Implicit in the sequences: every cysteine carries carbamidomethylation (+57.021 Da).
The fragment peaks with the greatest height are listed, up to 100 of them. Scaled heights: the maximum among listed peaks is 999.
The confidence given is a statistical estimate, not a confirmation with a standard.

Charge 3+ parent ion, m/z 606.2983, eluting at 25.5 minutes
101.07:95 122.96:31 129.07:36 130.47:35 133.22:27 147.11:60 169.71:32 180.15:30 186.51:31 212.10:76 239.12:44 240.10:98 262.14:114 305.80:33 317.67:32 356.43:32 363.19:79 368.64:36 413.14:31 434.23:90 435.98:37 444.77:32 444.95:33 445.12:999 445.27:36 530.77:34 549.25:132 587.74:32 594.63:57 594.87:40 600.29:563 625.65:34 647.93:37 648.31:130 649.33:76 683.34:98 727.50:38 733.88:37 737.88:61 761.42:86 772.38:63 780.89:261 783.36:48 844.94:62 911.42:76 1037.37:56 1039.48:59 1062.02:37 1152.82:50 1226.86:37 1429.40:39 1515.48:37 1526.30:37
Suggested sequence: QQSNDRAQQIVDATDK (prob. 99%)
Mods: none
Formula: C72H121N25O30
Calculated monoisotopic mass: 1815.8711 Da
Precursor mass error: +1.1 ppm
Matched intensity: 43%
Bonds covered: 8 of 15
Source protein: Transaldolase B (talB, P0A871)
Taxon: Escherichia coli
Neutral mass: 1815.873 Da
Fragment matches:
- 600.29: precursor-H2O^3+
- 780.89: y14^2+
- 549.25: y5
- 648.31: y6
- 262.14: y2
- 683.34: b12-H2O^2+
- 240.10: b2-NH3
- 101.07: a1
- 434.23: y4
- 761.42: y7
- 363.19: y3
- 772.38: y14-NH3^2+
- 147.11: y1
- 239.12: b2-H2O

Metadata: Species: Escherichia coli. Proteolysis: trypsin. Spectra were acquired by HCD fragmentation; the instrument was LTQ Orbitrap Elite.